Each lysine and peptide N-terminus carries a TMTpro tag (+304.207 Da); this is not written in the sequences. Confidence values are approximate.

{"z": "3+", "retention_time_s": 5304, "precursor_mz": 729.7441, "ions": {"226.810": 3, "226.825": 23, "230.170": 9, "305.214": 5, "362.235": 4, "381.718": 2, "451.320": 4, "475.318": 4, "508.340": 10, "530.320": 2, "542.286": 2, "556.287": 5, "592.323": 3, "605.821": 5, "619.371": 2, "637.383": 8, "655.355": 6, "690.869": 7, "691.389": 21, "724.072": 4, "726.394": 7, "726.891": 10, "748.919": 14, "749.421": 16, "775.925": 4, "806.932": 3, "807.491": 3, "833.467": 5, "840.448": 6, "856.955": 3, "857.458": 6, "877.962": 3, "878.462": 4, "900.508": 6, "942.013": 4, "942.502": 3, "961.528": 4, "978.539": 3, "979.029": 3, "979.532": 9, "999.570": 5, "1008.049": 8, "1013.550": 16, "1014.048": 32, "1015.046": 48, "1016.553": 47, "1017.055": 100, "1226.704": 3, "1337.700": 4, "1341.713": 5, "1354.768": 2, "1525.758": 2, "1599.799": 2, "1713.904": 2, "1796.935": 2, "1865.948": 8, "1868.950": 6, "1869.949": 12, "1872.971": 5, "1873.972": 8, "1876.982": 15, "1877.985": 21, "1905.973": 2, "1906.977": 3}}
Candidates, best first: unidentified
Measured neutral mass: 2186.210 Da

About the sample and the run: The sample was digested using trypsin. Mass spectrometer: Orbitrap Fusion Lumos.